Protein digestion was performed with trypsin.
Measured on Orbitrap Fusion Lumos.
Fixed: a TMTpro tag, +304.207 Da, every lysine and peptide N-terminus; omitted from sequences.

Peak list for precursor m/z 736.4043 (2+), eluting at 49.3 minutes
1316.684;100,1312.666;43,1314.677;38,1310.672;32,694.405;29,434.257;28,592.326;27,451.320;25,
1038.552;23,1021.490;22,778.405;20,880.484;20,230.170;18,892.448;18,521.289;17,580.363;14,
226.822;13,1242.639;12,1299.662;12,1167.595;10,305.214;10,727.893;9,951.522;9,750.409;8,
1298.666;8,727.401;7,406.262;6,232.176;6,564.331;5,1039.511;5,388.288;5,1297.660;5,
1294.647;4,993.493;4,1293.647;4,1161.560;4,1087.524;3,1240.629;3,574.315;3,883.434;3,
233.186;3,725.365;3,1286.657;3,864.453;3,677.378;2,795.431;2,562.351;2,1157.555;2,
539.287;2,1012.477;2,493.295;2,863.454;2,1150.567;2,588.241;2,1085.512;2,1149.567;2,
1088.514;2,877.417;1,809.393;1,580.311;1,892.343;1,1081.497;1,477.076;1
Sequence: ESAWNEK
Conf.: near certain
Could also be: none found
Modifications: only the fixed ones
Error: -1.6 ppm
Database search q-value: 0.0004
Precursor neutral mass: 1470.794 Da
Residues the ladder does not order: none
Peak labels:
451.320  y1+
580.363  y2+
694.405  y3+
880.484  y4+
951.522  y5+
1038.552  y6+
434.257  b1+
521.289  b2+
592.326  b3+
778.405  b4+
892.448  b5+
1021.490  b6+
562.351  y2-H2O+
677.378  y3-NH3+
863.454  y4-NH3+
574.315  b3-H2O+
406.262  a1+
493.295  a2+
564.331  a3+
750.409  a4+
864.453  a5+
993.493  a6+
727.401  precursor-H2O++
727.893  precursor-NH3++
305.214  whole tag